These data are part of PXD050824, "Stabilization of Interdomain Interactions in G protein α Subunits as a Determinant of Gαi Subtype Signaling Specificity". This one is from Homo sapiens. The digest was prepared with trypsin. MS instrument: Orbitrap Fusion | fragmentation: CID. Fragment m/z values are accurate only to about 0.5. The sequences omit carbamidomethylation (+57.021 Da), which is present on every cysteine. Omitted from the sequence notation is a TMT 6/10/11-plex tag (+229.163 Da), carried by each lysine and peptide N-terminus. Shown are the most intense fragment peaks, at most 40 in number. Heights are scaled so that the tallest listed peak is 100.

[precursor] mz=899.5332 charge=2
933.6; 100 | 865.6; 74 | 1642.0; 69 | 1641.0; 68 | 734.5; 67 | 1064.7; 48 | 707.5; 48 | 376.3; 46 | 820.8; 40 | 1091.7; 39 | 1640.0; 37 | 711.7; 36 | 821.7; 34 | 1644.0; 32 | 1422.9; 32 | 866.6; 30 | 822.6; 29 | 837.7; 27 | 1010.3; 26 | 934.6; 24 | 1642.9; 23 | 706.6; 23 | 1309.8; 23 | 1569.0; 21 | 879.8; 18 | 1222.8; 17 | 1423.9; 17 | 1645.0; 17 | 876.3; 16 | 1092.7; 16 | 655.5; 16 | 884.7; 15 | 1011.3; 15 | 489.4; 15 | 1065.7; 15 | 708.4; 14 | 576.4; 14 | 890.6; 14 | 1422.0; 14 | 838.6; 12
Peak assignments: [(376.3, "y1"), (489.4, "y2"), (576.4, "y3"), (707.5, "y4"), (933.6, "y6"), (1064.7, "y7"), (1422.0, "y8"), (711.7, "y8++"), (734.5, "b2"), (865.6, "b3"), (1091.7, "b5"), (1222.8, "b6"), (1309.8, "b7"), (655.5, "b7++"), (1422.9, "b8"), (706.6, "a2"), (837.7, "a3"), (890.6, "prec-H2O++"), (708.4, "y4 13C"), (866.6, "b3 13C"), (934.6, "y6 13C"), (1065.7, "y7 13C"), (1092.7, "b5 13C"), (1423.9, "b8 13C")]
Putative IDs:
* FKMPEMSIK: 99%
Modified residues: only the fixed ones
Elemental formula: C74[13C]12H143N14[15N]3O19S2
Precursor error: +1.0 ppm
Cleavages seen: 7 of 8
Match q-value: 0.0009
Protein match: Neuroblast differentiation-associated protein AHNAK (AHNAK, Q09666)
Organism: Homo sapiens
Observed mass: 1797.052 Da